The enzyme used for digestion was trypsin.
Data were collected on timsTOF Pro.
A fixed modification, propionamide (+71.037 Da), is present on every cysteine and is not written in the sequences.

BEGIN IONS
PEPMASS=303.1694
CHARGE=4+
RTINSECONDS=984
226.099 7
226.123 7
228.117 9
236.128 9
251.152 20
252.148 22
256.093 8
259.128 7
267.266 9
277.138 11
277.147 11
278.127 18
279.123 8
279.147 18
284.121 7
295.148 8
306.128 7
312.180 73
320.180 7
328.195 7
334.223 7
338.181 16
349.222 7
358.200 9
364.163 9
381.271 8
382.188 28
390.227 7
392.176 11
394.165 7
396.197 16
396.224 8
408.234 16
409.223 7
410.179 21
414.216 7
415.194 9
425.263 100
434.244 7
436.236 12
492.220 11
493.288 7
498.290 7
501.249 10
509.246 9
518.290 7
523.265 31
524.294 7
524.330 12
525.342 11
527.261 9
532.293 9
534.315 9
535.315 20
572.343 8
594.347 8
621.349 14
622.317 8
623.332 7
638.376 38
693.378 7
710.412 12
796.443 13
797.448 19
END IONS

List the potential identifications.
#1 YIHSANVLHR (confidence 99%)

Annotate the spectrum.
312.18 (y2+), 338.18 (IHS internal), 408.23 (y3-NH3+), 409.22 (IHSA internal), 410.18 (HSAN internal), 414.22 (b3+), 425.26 (y3+), 501.25 (b4+), 524.33 (y4+), 621.35 (y5-NH3+), 638.38 (y5+), 796.44 (y7+)